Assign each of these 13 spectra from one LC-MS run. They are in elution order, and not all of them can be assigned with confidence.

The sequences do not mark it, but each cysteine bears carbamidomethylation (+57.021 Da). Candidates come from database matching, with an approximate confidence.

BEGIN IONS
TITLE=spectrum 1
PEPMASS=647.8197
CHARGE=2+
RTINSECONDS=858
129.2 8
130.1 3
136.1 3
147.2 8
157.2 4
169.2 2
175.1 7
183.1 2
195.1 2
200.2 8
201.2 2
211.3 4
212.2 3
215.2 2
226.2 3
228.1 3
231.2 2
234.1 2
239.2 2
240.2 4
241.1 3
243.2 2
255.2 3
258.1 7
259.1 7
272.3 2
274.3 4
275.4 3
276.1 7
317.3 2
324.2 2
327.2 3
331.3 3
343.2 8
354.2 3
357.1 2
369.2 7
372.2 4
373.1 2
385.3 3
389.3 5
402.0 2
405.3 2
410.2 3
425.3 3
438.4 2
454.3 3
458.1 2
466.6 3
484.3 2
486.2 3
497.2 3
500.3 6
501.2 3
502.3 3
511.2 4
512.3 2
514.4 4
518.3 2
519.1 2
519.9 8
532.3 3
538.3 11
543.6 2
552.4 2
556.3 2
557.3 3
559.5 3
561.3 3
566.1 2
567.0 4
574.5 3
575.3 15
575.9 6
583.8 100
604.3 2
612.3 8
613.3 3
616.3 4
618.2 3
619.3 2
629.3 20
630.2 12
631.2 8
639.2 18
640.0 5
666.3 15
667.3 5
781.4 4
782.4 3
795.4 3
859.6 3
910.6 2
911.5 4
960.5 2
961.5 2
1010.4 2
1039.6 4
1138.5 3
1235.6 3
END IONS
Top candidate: no reliable match
Measured neutral mass: 1293.625 Da

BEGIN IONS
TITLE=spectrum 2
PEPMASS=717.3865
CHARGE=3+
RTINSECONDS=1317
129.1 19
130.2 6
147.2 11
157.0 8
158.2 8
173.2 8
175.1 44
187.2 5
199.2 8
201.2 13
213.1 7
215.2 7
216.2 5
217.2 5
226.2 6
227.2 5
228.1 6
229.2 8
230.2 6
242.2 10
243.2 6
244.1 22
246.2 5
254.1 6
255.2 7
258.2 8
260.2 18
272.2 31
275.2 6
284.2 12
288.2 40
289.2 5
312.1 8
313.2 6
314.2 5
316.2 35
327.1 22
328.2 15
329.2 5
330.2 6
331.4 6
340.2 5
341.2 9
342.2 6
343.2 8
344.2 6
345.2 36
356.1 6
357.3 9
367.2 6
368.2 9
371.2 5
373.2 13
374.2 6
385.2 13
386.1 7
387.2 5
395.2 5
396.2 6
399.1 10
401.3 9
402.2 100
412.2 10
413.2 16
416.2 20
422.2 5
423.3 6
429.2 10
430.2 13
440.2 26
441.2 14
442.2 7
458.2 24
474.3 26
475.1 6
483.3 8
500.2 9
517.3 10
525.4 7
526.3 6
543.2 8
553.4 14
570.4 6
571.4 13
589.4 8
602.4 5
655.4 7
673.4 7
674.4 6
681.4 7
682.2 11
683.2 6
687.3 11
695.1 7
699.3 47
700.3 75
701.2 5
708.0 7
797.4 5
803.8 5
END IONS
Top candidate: EKSLLSQEKEELQM[+15.9949]SLLK selected as M+1
Confidence in the match: 98%
Chemical formula: C92H161N23O33S | Measured neutral mass: 2149.138 Da (M+1 peak)
Peaks accounted for:
y1-H2O+ 129.1
y1+ 147.2
b3++ 173.2
y2-H2O+ 242.2
b2+ 258.2
y2+ 260.2
b3-H2O+ 327.1
b3+ 345.2
y6++ 368.2
y3+ 373.2
b4-H2O+ 440.2
b4+ or b8++ 458.2
b5+ 571.4
y11++ 682.2

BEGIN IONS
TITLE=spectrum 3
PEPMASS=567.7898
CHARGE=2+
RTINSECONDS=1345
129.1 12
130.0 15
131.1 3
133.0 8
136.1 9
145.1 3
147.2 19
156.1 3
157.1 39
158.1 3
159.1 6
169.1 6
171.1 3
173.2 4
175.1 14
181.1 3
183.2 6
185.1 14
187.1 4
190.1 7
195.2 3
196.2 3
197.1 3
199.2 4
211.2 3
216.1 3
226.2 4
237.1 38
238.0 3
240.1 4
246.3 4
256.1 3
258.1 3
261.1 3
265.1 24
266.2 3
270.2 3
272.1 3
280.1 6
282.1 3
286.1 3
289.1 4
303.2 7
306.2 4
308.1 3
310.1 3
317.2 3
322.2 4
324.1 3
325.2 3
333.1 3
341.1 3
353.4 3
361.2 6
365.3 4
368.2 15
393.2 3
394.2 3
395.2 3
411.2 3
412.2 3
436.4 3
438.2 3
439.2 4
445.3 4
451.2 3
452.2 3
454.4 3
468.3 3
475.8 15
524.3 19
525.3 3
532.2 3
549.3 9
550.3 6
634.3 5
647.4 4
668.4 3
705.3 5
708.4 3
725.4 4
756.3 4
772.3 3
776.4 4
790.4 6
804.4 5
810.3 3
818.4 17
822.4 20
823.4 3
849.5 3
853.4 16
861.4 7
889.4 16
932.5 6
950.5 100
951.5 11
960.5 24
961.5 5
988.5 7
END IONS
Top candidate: SPPGQVTEAVK with a sodium ion in place of a proton (+21.982 Da); the site is not settled
Confidence in the match: 90%
Measured neutral mass: 1133.565 Da
Peaks accounted for:
y1-H2O+ 129.1
y1-NH3+ 130.0
y1+ 147.2
a2+ 157.1
b2+ 185.1
y2+ 246.3
b3-NH3+ 265.1
b3+ 282.1
y3+ 317.2
y4-NH3+ 451.2
y4+ 468.3
y9++ 475.8
y10++ 524.3
b6-NH3+ 549.3
y6+ 668.4
b8+ 818.4
y8+ 853.4
b9+ 889.4
y9-H2O+ 932.5
y9+ 950.5
y9+ M+1 951.5
a10+ 960.5
b10+ 988.5

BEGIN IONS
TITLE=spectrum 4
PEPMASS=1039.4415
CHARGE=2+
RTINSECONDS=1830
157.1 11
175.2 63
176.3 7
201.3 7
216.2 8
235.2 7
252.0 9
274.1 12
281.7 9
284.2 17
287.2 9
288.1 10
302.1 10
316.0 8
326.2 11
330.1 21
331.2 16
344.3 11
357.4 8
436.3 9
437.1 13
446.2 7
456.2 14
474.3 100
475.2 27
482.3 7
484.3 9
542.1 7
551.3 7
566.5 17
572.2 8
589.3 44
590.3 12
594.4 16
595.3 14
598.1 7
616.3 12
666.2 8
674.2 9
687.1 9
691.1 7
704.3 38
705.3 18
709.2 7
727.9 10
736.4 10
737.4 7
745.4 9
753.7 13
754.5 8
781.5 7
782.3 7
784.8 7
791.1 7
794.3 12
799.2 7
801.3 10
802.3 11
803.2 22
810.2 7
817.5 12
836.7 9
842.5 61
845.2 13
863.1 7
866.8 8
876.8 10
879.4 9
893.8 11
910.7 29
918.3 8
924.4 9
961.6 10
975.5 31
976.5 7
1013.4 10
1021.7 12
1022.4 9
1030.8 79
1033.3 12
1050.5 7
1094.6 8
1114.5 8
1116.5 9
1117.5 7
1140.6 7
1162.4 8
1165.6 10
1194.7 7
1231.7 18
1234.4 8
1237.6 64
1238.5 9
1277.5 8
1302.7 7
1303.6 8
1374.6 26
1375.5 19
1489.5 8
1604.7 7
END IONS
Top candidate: EEAIEHNYGGHDDDLSVR + a sodium ion in place of a proton (+21.982 Da) (site open)
Confidence in the match: 90%
Measured neutral mass: 2076.868 Da
Peaks accounted for:
y1-H2O+ 157.1
y1+ 175.2
y2+ 274.1
a3+ 302.1
b3+ 330.1
y4-H2O+ 456.2
y4+ 474.3
y4+ M+1 475.2
y5-NH3+ 572.2
y5+ 589.3
y5+ M+1 590.3
b5+ 594.4
y12++ 674.2
y6+ 704.3
y6+ M+1 705.3
b13++ 745.4
y7-H2O+ 801.3
y7-NH3+ 802.3
b7+ 845.2
y16++ 910.7
y9+ 1013.4
prec-H2O++ 1030.8
b12+ 1374.6
b12+ M+1 1375.5
b13+ 1489.5
b14+ 1604.7

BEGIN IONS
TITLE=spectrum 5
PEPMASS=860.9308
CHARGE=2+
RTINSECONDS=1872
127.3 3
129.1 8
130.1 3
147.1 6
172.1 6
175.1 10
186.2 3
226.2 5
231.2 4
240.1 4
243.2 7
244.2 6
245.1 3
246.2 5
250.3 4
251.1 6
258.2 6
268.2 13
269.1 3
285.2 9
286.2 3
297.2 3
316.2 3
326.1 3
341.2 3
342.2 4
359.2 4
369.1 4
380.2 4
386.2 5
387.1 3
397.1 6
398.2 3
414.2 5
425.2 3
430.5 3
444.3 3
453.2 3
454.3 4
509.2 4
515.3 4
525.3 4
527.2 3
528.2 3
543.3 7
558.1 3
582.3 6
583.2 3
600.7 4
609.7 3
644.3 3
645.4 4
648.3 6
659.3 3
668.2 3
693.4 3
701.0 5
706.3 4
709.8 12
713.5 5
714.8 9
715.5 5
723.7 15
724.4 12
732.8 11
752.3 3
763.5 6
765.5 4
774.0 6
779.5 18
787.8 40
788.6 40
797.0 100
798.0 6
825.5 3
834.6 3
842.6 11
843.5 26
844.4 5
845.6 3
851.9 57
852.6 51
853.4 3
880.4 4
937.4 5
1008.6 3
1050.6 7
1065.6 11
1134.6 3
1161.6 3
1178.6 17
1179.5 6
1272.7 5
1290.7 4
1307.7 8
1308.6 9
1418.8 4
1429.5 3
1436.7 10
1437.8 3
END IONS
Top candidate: QREELGQGLQGVEQK + a sodium ion in place of a proton (+21.982 Da) (site open)
Confidence in the match: 90%
Measured neutral mass: 1719.847 Da
Peaks accounted for:
y1-H2O+ 129.1
y1+ 147.1
y2-NH3+ 258.2
b2-NH3+ 268.2
b2+ 285.2
a3+ 386.2
b3-NH3+ 397.1
b3+ 414.2
a4+ 515.3
b4+ 543.3
y5+ 582.3
y5+ M+1 583.2
y6-NH3+ 693.4
y13-H2O++ 709.8
b6+ 713.5
b13++ 723.7
b14++ or y14-H2O++ 787.8
y14++ 797.0
prec-H2O++ 851.9
y9+ 1008.6
y10+ 1065.6
y11-NH3+ 1161.6
y11+ or b11-H2O+ 1178.6
y12-NH3+ 1290.7
y12+ 1307.7
y13+ 1436.7
y13+ M+1 1437.8

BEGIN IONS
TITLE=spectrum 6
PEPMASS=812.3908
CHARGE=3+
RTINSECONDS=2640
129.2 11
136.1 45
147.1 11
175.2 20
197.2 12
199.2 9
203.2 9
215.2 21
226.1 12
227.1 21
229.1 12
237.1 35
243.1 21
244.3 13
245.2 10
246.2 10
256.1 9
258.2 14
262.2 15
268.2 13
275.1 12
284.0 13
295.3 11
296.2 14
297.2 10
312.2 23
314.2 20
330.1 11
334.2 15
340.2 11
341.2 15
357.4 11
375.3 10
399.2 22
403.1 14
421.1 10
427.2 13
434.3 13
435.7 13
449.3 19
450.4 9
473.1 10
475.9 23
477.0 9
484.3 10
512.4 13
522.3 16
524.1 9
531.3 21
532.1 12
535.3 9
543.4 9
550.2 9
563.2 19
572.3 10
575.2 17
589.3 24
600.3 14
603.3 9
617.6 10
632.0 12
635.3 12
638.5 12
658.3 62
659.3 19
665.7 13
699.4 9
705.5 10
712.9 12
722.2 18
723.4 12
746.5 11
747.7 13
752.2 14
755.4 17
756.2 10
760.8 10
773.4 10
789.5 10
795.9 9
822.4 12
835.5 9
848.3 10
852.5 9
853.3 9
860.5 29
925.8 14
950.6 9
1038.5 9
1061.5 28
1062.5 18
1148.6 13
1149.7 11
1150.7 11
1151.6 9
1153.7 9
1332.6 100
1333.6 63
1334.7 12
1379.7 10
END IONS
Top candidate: QDVEADPWGNQRISGVCIHPR selected as M+1
Confidence in the match: 90%
Lower-ranked matches: Q[+0.9840]DVEADPWGNQRISGVCIHPR, probability 5%
A deamidated peptide is hard to tell from a heavier isotope of the unmodified one.
Chemical formula: C103H160N34O33S | Measured neutral mass: 2434.151 Da (M+1 peak)
Peaks accounted for for the first candidate:
y1+ 175.2
b2-H2O+ 226.1
b2-NH3+ 227.1
b4++ 237.1
y4+ 522.3
b5+ 543.4
b6+ 658.3
b6+ M+1 659.3
y13++ 747.7
b7+ or b13++ 755.4
y9+ 1038.5
y20++ 1153.7

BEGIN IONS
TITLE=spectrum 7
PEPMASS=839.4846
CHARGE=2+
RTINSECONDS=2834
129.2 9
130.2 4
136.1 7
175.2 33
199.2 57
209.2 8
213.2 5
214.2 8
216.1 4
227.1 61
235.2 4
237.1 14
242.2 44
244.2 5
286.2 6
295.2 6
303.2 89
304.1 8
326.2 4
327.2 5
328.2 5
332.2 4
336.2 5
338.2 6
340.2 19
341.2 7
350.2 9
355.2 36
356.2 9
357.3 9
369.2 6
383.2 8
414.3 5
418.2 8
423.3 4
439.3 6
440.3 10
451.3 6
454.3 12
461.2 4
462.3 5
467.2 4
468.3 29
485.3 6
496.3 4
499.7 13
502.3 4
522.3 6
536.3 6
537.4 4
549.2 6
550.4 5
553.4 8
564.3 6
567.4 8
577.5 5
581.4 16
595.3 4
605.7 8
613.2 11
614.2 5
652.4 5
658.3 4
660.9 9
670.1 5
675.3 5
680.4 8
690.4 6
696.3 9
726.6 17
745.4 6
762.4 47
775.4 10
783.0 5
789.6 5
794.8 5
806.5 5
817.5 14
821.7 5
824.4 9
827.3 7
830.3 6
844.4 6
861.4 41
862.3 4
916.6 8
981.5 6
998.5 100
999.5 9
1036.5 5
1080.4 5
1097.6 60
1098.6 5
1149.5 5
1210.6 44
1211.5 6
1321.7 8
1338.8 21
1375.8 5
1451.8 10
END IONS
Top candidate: LILQLVHVSQEDKR
Confidence in the match: 99%
Chemical formula: C74H128N22O22 | Measured neutral mass: 1676.955 Da | Peptide ends: one end was not made by the enzyme
Peaks accounted for:
y1+ 175.2
a2+ 199.2
b2-H2O+ 209.2
b2+ 227.1
y2-NH3+ 286.2
y2+ 303.2
b3+ 340.2
y3+ 418.2
a4+ 440.3
b4-NH3+ 451.3
b4+ 468.3
y8++ 499.7
a5+ 553.4
b5-NH3+ 564.3
b5+ 581.4
a6+ 652.4
y5-NH3+ 658.3
y11-H2O++ 660.9
y5+ 675.3
b6+ 680.4
y12++ 726.6
y6-NH3+ 745.4
y6+ 762.4
y13++ 783.0
a7+ 789.6
b7+ 817.5
y7-NH3+ 844.4
y7+ 861.4
y7+ M+1 862.3
b8+ 916.6
y8-NH3+ 981.5
y8+ 998.5
y8+ M+1 999.5
y9+ 1097.6
y9+ M+1 1098.6
y10+ 1210.6
y10+ M+1 1211.5
y11-NH3+ 1321.7
y11+ 1338.8
b12+ 1375.8
y12+ 1451.8

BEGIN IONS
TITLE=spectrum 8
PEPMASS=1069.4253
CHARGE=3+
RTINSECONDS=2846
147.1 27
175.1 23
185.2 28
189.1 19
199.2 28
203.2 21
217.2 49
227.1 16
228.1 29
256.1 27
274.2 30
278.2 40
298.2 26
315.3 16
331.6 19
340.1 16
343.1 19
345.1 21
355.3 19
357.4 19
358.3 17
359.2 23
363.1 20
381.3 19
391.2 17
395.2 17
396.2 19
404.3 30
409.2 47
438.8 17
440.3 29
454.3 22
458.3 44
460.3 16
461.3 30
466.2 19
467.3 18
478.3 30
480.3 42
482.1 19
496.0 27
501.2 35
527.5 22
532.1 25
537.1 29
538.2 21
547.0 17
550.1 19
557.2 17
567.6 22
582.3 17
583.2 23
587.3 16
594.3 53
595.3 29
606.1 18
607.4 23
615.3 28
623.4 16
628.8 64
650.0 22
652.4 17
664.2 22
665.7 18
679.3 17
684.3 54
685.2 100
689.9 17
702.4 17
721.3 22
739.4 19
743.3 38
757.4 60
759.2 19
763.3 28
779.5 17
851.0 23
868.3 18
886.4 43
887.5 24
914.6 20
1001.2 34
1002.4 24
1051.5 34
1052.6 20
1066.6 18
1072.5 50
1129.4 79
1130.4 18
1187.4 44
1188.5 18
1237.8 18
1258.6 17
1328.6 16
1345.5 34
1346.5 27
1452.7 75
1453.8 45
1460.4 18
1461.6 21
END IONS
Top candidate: SPSHSSSSEDADSASELADSEGGEEYNAMMK selected as M+1
Confidence in the match: 98%
Chemical formula: C126H193N35O59S2 | Measured neutral mass: 3205.254 Da (M+1 peak)
Peaks accounted for:
y1+ 147.1
b2+ 185.2
y2+ 278.2
b4-H2O+ or y3-H2O+ 391.2
y3+ or b4+ 409.2
b5-H2O+ 478.3
y4+ 480.3
b10++ 501.2
y5+ 594.3
b8-H2O+ or y6-H2O+ 739.4
y6+ or b8+ 757.4
y7+ or b9+ 886.4
y9+ or b11+ 1072.5
y10+ 1129.4
y10+ M+1 1130.4
b12+ 1187.4
b12+ M+1 1188.5
y11+ 1258.6
y12-NH3+ 1328.6
y12+ or b14+ 1345.5

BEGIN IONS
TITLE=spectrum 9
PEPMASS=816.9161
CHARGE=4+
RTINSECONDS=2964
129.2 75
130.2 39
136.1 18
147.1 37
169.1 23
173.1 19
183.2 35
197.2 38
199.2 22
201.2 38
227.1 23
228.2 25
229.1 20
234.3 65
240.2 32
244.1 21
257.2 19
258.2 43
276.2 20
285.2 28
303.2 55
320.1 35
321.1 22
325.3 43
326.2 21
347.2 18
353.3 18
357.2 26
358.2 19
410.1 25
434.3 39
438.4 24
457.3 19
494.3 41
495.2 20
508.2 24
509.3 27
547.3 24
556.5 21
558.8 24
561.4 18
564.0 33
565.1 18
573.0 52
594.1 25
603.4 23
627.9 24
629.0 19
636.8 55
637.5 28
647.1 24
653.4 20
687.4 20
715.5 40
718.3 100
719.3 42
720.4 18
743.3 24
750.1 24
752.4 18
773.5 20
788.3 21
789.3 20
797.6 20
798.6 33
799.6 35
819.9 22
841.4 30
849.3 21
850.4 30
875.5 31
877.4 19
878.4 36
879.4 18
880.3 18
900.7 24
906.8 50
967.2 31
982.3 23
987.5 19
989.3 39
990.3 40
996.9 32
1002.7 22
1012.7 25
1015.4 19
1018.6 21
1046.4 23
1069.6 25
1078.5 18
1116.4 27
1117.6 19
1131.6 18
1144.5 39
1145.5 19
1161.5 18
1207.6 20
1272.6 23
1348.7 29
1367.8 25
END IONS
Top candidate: YRPSVDCHEKPLNLSVGALHNCPAISLSK selected as M+2
Confidence in the match: 95%
Chemical formula: C141H228N42O43S2 | Measured neutral mass: 3263.635 Da (M+2 peak)
Peaks accounted for:
y1-H2O+ 129.2
Imm-Y 136.1
y1+ 147.1
y2+ 234.3
b2+ 320.1
y3+ 347.2
y4+ 434.3
y8++ 438.4
b8++ 508.2
y5+ 547.3
b9++ 573.0
b5+ 603.4
b10++ 636.8
y7+ 715.5
b6+ 718.3
b6+ M+1 719.3
b22+++ or a7+ 850.4
y8+ 875.5
b7+ 878.4
b7+ M+1 879.4
y9+ 989.3
b18++ 1012.7
b8+ 1015.4
b9+ 1144.5
b9+ M+1 1145.5
b10+ 1272.6
y13+ 1367.8

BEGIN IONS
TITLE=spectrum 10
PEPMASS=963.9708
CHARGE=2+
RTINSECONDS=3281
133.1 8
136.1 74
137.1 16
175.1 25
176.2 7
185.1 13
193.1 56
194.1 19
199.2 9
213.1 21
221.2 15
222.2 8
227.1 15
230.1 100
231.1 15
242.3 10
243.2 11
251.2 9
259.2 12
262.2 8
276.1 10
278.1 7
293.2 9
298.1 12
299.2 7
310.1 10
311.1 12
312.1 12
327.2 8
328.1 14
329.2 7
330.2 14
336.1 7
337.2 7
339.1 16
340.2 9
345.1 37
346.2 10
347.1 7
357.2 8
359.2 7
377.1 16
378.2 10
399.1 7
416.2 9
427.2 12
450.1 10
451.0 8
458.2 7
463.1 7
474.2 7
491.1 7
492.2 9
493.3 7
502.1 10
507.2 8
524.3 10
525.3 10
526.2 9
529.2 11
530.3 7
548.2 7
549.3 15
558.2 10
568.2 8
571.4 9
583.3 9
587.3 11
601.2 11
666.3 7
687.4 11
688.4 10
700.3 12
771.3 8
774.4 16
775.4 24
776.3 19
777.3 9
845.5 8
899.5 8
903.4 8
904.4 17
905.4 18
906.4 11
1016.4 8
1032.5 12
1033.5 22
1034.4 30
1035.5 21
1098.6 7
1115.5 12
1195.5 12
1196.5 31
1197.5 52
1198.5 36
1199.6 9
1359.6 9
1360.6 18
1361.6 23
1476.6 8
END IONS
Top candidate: NQKDDVAQTDLLQIDPN
Confidence in the match: 99%
Chemical formula: C80H131N23O32 | Measured neutral mass: 1925.927 Da | Peptide ends: one end was not made by the enzyme
Peaks accounted for:
y1+ 133.1
y2-NH3+ 213.1
y2+ 230.1
b2+ 243.2
y3-H2O+ 327.2
y3-NH3+ 328.1
y3+ 345.1
y5-H2O+ 568.2
b5-H2O+ 583.3
b5+ 601.2
b6+ 700.3
b7+ 771.3
b8+ 899.5
b10-NH3+ 1098.6
b10+ 1115.5

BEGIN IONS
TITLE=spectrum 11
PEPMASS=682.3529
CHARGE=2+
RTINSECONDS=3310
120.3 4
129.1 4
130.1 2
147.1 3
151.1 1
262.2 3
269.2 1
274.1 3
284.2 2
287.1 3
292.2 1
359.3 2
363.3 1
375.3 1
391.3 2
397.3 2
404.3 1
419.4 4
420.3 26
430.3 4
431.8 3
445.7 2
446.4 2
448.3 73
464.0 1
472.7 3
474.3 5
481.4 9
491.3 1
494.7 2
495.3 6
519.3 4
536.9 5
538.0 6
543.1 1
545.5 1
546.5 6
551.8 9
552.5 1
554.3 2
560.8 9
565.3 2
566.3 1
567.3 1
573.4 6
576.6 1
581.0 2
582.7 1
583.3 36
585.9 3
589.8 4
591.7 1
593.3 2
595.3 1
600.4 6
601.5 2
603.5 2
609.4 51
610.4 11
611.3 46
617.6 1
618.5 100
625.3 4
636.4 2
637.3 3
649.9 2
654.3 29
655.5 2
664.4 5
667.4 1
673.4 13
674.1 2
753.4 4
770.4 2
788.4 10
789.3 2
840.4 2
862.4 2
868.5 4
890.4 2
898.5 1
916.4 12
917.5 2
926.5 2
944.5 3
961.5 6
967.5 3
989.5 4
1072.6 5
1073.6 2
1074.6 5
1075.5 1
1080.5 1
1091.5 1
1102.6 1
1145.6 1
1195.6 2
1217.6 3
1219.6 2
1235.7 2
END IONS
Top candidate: KVM[+15.9949]HLQDVEVK + a sodium ion in place of a proton (+21.982 Da) (site open)
Confidence in the match: 55%
Lower-ranked matches: PRHYRAPSHDK, probability 5%; anything else, probability 40%
The fragments do not clearly separate these candidates.
Measured neutral mass: 1362.691 Da
Peaks accounted for for the first candidate:
y1-H2O+ 129.1
y1+ 147.1
y4+ 474.3
b10++ or y10-H2O++ 609.4
y5+ 611.3
y10++ 618.5
b5+ 625.3
prec-H2O++ 673.4
b6+ 753.4
b7+ 890.4
a8+ 961.5

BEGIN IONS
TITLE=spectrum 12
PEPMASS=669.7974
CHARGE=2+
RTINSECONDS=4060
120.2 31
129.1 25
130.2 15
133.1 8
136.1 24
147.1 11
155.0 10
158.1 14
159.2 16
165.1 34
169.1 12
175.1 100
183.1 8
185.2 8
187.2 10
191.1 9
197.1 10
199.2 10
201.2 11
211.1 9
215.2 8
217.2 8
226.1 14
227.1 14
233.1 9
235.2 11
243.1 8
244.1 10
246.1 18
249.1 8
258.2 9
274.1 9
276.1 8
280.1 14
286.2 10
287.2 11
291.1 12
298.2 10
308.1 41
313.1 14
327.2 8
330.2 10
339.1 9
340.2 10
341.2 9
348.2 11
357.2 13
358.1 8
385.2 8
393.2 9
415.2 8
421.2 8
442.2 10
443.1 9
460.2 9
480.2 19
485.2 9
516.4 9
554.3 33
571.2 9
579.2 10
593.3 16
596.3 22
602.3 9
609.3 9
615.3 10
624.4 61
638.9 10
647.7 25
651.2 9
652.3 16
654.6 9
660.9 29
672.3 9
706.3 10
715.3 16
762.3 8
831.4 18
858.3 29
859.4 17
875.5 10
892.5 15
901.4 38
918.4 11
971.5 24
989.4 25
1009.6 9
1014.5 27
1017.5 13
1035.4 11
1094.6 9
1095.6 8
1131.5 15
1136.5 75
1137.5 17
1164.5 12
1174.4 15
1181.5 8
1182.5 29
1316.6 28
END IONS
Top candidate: FCIWTESAFR plus a sodium ion in place of a proton (+21.982 Da), site not determined
Confidence in the match: 90%
Measured neutral mass: 1337.580 Da
Peaks accounted for:
y1-NH3+ 158.1
Imm-W 159.2
y1+ 175.1
a2+ 280.1
b2+ 308.1
y3+ or a3+ 393.2
b3+ 421.2
y4+ 480.2
y8++ 516.4
a4+ 579.2
y9++ 596.3
prec-H2O++ 660.9
y7-NH3+ 901.4
y7+ 918.4
y8-NH3+ 1014.5
b8+ 1017.5
b9+ 1164.5

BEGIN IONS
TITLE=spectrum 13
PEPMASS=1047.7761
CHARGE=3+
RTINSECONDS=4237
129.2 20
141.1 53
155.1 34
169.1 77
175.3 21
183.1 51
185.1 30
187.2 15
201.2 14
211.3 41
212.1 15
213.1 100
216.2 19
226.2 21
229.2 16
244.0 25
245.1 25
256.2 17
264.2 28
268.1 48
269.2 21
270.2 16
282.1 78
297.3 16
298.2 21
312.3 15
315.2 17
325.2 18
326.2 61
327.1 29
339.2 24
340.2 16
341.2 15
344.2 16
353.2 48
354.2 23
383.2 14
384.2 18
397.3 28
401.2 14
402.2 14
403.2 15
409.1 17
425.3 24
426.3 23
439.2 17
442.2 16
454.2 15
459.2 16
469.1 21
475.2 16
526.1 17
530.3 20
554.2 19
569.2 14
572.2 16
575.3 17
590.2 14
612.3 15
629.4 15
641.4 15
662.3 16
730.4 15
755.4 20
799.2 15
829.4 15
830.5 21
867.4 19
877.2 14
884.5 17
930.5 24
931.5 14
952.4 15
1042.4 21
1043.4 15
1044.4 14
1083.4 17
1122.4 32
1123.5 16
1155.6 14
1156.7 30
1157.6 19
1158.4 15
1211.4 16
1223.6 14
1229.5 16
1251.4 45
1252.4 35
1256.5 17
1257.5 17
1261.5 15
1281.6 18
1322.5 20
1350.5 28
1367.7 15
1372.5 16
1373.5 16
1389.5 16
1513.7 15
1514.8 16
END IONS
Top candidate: not identified
Measured neutral mass: 3140.306 Da

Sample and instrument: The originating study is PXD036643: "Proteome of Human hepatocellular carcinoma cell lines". The sample was obtained from Homo sapiens. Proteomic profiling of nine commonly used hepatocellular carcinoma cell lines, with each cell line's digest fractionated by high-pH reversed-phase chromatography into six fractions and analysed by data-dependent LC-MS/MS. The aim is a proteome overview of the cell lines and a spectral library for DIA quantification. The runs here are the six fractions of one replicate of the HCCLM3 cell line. Sample details: run type: fraction series; strain: HCCLM3; material: cultured cells; health: hepatocellular carcinoma; medium: DMEM with 10% fetal bovine serum; extract: whole-cell lysate tryptic peptides, high-pH reversed-phase fractionated; fraction: 1. Peptides were generated by digestion with trypsin. The peptide ions were fragmented by HCD; the mass spectrometer was Q Exactive HF. MS2 resolution: low (0.5 m/z tolerance).